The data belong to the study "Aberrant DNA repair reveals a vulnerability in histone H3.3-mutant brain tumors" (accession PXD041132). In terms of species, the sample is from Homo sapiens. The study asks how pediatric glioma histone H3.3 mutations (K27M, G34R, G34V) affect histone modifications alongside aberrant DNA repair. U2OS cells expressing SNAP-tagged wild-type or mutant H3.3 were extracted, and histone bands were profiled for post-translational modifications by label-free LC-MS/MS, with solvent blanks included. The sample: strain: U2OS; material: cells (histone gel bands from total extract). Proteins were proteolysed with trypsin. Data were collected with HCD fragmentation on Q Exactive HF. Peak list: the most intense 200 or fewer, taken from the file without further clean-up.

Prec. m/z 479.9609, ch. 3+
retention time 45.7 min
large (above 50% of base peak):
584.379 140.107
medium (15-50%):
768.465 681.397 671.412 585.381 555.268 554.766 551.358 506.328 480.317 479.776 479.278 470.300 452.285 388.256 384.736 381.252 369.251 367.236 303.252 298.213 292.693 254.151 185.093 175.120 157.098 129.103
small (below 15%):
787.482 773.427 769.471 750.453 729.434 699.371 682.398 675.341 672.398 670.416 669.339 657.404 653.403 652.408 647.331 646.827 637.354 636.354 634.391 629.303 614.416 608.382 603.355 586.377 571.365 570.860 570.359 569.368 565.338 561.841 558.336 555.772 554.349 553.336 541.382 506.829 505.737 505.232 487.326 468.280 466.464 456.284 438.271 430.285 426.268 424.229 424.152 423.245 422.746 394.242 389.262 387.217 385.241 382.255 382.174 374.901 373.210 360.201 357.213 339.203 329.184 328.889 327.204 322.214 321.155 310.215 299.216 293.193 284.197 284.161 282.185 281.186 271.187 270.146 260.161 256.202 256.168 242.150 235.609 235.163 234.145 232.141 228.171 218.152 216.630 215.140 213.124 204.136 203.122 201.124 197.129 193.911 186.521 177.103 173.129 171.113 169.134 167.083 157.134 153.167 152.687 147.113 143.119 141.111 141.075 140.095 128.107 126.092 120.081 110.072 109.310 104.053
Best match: LK[+56.0262]ATVTPSPVK[+56.0262]GK (prob. 0.90)
PTMs: propionylation on K2 and propionylation on K11
Formula: C66H116N16O19
Theoretical neutral mass: 1436.8603 Da
Mass error: +0.4 ppm
Bonds covered: 11 of 12
Residues whose order the peaks leave open: L1-K2
Peak annotations: 147.113 y1, 204.136 y2, 388.256 y3, 487.326 y4, 584.379 y5, 292.693 y5(2+), 671.412 y6, 768.465 y7, 384.736 y7(2+), 357.213 y10(3+), 298.213 b2, 369.251 b3, 470.300 b4, 569.368 b5, 670.416 b6, 129.103 y1-H2O, 653.403 y6-H2O, 327.204 y6-H2O(2+), 281.186 b2-NH3, 452.285 b4-H2O, 551.358 b5-H2O, 652.408 b6-H2O, 284.161 int(SPV), 373.210 int(ATVT), 381.252 int(PVK[+56.0262]), 438.271 int(PVK[+56.0262]G), 456.284 int(K[+56.0262]ATV), 468.280 int(SPVK[+56.0262]), 565.338 int(PSPVK[+56.0262]), 293.193 y5(2+)+i, 299.216 b2+i, 382.255 int(PVK[+56.0262])+i, 385.241 y7(2+)+i, 389.262 y3+i, 585.381 y5+i, 769.471 y7+i